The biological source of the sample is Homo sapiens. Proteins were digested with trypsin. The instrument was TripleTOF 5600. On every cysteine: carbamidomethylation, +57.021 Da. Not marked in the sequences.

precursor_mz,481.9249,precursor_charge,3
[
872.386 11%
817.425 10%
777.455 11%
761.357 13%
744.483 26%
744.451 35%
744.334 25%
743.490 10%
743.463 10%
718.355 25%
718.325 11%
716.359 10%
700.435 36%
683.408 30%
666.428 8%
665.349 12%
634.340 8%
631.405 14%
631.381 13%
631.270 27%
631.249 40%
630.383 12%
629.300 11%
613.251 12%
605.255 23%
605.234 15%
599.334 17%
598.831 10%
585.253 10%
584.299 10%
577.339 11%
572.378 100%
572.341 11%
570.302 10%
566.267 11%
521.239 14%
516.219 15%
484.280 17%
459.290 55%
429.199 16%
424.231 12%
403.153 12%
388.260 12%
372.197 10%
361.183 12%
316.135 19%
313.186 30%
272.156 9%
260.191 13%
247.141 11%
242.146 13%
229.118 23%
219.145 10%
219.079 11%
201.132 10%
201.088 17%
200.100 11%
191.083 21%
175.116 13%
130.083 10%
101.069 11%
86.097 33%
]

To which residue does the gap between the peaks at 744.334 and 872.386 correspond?
A difference of 128.052 is observed; it matches glutamine (Q), residue mass 128.059.

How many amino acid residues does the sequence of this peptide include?
Length: 13 residues.

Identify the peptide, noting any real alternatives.
LDAESDLQLAQIK
Estimated confidence: 99%

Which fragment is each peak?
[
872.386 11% [b8]
817.425 10% [unassigned]
777.455 11% [unassigned]
761.357 13% [unassigned]
744.483 26% [unassigned]
744.451 35% [unassigned]
744.334 25% [b7]
743.490 10% [unassigned]
743.463 10% [unassigned]
718.355 25% [unassigned]
718.325 11% [unassigned]
716.359 10% [unassigned]
700.435 36% [y6]
683.408 30% [y6-NH3]
666.428 8% [unassigned]
665.349 12% [unassigned]
634.340 8% [unassigned]
631.405 14% [unassigned]
631.381 13% [unassigned]
631.270 27% [unassigned]
631.249 40% [b6]
630.383 12% [unassigned]
629.300 11% [unassigned]
613.251 12% [b6-H2O]
605.255 23% [unassigned]
605.234 15% [unassigned]
599.334 17% [y11-H2O^2]
598.831 10% [unassigned]
585.253 10% [unassigned]
584.299 10% [unassigned]
577.339 11% [unassigned]
572.378 100% [y5]
572.341 11% [unassigned]
570.302 10% [unassigned]
566.267 11% [unassigned]
521.239 14% [unassigned]
516.219 15% [unassigned]
484.280 17% [unassigned]
459.290 55% [y4]
429.199 16% [b4]
424.231 12% [unassigned]
403.153 12% [unassigned]
388.260 12% [y3]
372.197 10% [unassigned]
361.183 12% [unassigned]
316.135 19% [unassigned]
313.186 30% [int(QLA)]
272.156 9% [a3]
260.191 13% [unassigned]
247.141 11% [unassigned]
242.146 13% [unassigned]
229.118 23% [b2]
219.145 10% [unassigned]
219.079 11% [unassigned]
201.132 10% [unassigned]
201.088 17% [unassigned]
200.100 11% [unassigned]
191.083 21% [unassigned]
175.116 13% [unassigned]
130.083 10% [unassigned]
101.069 11% [immonium Q]
86.097 33% [immonium L/I]
]

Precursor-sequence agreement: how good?
Compared with the calculated m/z (481.9278), the error amounts to -6.1 ppm.